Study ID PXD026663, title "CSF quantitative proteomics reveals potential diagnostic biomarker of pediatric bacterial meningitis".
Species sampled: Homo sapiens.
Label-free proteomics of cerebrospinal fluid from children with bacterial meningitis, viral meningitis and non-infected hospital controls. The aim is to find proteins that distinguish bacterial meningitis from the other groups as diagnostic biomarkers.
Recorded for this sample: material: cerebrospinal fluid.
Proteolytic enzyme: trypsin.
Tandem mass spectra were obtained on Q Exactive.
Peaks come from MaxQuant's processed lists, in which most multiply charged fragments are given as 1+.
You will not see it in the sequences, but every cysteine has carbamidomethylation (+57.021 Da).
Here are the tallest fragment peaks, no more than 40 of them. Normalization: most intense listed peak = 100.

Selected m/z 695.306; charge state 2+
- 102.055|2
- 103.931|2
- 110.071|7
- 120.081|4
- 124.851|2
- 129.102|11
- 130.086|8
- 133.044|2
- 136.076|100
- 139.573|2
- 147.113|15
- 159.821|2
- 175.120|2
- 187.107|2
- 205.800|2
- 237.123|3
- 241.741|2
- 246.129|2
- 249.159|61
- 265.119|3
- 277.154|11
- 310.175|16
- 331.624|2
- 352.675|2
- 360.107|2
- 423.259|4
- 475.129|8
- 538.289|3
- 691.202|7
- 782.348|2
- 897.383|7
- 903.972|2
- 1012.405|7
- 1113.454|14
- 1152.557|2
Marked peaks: immonium E (102.055), y1-H2O (129.102), y1-NH3 (130.086), immonium Y (136.076), y1 (147.113), int YT-CO (237.123), a2 (249.159), int YT (265.119), b2 (277.154), y2 (310.175), y3 (423.259), int DDED (475.129), y4 (538.289), y6 (782.348), y7 (897.383), y8 (1012.405), y9 (1113.454)
Proposed peptides: {"LYTDDEDDIYK": "99%"}
PTMs: none
Chemical formula: C61H88N12O25
Calculated monoisotopic mass: 1388.5984 Da
Cleavages seen: 8 of 10
Protein: Secretogranin-2 (SCG2, P13521)
Taxon: Homo sapiens
Observed mass: 1388.597 Da